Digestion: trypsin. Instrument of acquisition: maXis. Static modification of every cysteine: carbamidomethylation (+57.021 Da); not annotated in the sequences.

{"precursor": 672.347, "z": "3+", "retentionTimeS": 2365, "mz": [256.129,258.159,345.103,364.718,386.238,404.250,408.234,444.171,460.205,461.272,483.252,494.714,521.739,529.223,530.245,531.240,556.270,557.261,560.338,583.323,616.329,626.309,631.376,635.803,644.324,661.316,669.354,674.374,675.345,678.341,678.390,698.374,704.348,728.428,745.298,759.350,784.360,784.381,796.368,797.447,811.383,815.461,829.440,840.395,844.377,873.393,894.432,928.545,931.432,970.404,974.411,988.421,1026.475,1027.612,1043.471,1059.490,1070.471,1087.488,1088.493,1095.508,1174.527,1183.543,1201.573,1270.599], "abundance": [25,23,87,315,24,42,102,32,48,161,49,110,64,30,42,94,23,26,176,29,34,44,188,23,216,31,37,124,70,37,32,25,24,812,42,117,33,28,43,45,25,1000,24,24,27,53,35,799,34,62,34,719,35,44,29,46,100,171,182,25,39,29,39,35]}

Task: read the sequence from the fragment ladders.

The 3+ precursor ion, m/z 672.347, has neutral mass 2014.019 Da.

y series, C-terminal residue first, counted from water plus a proton (19.018):
y ion 404.250: +385.232 = residues not identified by this step
y ion 461.272: +57.022 = G
y ion 560.338: +99.066 = V
y ion 631.376: +71.038 = A
y ion 728.428: +97.052 = P
y ion 815.461: +87.033 = S
y ion 928.545: +113.084 = L/I
y ion 1027.612: +99.067 = V
Intact peptide (MH+) less the final y ion: 987.41 = residues not identified by this step

b series, N-terminal residue first, counted from a proton (1.007):
b ion 460.205: +459.198 = residues not identified by this step
b ion 531.240: +71.035 = A
b ion 644.324: +113.084 = L/I
b ion 759.350: +115.026 = D
b ion 873.393: +114.043 = N
b ion 988.421: +115.028 = D
b ion 1087.488: +99.067 = V

Sequence with mass gaps: <459.198>ALDNDVLSPAVG<385.232>. Each L may be isoleucine.

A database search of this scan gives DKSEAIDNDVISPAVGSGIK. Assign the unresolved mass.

DKSE weighs 459.197, for the gap of 459.198.
SGIK weighs 385.233, for the gap of 385.232.
Calculated mass 2014.022 Da; observed 2014.019 Da.

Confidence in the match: 0.99
Fragment ions: 815.461 = y9+, 728.428 = y8+, 928.545 = y10+, 988.421 = b9+, 364.718 = y8++, 644.324 = b6+, 631.376 = y7+, 1088.493 = b10+ isotope, 560.338 = y6+, 1087.488 = b10+, 461.272 = y5+, 759.350 = b7+, 494.714 = b9++, 408.234 = y9++, 1070.471 = b10-NH3+, 531.240 = b5+, 345.103 = int(DND), 970.404 = b9-H2O+, 873.393 = b8+, 460.205 = b4+, 1059.490 = a10+, 797.447 = y9-H2O+, 1027.612 = y11+, 626.309 = b6-H2O+, 404.250 = y4+, 616.329 = a6+, 444.171 = int(DNDV), 1183.543 = b11-NH3+, 256.129 = int(SPA), 386.238 = y4-H2O+